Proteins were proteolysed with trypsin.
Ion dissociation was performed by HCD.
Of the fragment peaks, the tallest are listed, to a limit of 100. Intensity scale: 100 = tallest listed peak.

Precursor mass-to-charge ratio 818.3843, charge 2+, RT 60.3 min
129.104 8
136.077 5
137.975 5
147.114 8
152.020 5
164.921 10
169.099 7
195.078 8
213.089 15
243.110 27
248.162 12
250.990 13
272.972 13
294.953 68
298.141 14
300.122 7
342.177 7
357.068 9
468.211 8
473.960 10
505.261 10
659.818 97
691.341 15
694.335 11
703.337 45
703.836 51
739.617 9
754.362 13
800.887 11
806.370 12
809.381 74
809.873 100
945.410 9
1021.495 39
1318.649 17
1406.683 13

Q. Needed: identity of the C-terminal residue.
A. That is lysine (K).

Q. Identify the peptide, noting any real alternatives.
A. ETSPAESKDWEQTK
Est. probability: 99%

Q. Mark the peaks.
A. precursor-NH3++ (809.873), y11++ (659.818), precursor-H2O++ (809.381), y12++ isotope (703.836), y12++ (703.337), y8 (1021.495), y11 (1318.649), b2-H2O (213.089), y5 (691.341), internal PAE (298.141), y6 (806.370), y2 (248.162), y12-H2O++ (694.335), y4 (505.261), b9 (945.410), b5-H2O (468.211), y1-H2O (129.104), y1 (147.114), internal PA (169.099), b3-H2O (300.122)

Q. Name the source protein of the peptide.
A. Calreticulin-3 (CALR3, Q96L12), residues 208 to 221.

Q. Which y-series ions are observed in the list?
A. y1, y2, y4, y5, y6, y8, y11 and y12.

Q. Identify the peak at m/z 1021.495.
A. m/z 1021.495 is y8: the last 8 residues (SKDWEQTK), charge 1+.